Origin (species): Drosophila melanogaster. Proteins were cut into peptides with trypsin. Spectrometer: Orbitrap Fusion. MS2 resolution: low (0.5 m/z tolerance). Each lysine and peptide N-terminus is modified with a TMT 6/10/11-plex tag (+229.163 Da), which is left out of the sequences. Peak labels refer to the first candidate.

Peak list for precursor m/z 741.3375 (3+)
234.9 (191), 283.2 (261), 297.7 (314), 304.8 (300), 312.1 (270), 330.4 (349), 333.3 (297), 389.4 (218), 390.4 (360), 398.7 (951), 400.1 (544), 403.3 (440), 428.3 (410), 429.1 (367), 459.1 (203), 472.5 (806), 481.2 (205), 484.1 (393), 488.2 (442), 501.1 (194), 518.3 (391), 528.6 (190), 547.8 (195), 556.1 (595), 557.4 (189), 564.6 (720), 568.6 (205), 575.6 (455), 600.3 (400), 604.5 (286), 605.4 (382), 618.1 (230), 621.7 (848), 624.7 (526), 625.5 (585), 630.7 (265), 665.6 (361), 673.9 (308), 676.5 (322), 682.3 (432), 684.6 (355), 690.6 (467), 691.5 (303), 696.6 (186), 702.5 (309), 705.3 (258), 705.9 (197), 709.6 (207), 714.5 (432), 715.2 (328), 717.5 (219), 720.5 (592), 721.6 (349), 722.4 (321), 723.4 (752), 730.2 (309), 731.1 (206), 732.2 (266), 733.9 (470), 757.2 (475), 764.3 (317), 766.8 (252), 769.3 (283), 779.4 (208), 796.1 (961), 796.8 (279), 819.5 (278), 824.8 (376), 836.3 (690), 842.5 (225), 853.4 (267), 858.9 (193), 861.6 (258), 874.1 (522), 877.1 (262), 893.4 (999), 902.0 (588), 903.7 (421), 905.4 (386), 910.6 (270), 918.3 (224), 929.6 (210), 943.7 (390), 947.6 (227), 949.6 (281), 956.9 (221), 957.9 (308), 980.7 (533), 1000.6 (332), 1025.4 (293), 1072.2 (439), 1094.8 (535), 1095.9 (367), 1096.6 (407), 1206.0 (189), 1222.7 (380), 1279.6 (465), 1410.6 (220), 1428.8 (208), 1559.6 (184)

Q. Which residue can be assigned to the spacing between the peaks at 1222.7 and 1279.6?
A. The match is glycine (G): gap 56.9, residue mass 57.0.

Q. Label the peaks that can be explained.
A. 403.3 -> y3 +NNR; 518.3 -> y4 +D; 836.3 -> y7 +NFG; 893.4 -> y8 +G; 547.8 -> y10^2 +NS; 1222.7 -> y11 +Q; 1279.6 -> y12 +G; 488.2 -> b3 +SGN; 625.5 -> b4 +H; 682.3 -> b5 +G; 943.7 -> b7 +NF; 472.5 -> b7^2; 1000.6 -> b8 +G; 621.7 -> b10^2 +QN; 665.6 -> b11^2 +S; 824.8 -> b14^2 +GNF; 853.4 -> b15^2 +G; 910.6 -> b16^2 +D; 858.9 -> y16-H2O^2; 779.4 -> b6-NH3

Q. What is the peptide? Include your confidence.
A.
1) SGNHGNFGQNSGNFGDNNR (confidence 99%)